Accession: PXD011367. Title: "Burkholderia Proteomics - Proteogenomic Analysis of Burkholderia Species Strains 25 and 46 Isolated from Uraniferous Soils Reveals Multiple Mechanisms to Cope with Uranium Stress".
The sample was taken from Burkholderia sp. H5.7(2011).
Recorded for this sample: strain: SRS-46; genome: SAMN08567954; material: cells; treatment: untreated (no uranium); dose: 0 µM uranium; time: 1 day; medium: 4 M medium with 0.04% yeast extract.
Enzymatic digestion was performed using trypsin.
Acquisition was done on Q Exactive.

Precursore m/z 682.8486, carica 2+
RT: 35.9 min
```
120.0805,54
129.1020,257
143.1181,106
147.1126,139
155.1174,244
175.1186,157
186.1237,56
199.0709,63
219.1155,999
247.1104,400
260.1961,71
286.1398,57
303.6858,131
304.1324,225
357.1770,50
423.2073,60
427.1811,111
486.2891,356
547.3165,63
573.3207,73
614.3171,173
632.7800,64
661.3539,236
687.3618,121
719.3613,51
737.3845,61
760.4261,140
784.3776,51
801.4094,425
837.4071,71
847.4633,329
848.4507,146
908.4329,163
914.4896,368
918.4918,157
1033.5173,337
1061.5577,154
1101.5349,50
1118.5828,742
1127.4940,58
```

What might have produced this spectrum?
M(+15.99)VGFINNSPELK - 99%

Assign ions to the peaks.
147.1126 = y1 | 260.1961 = y2 | 486.2891 = y4 | 573.3207 = y5 | 687.3618 = y6 | 801.4094 = y7 | 914.4896 = y8 | 1061.5577 = y9 | 1118.5828 = y10 | 247.1104 = b2 | 304.1324 = b3 | 129.1020 = y1-H2O | 784.3776 = y7-NH3 | 219.1155 = a2 | 120.0805 = imm. F
Further peaks fit a co-eluting peptide: ESIDASVNATLSR (2+), giving 175.1186 = y1 | 547.3165 = y5 | 760.4261 = y7 | 847.4633 = y8 | 918.4918 = y9 | 1033.5173 = y10 | 1101.5349 = b11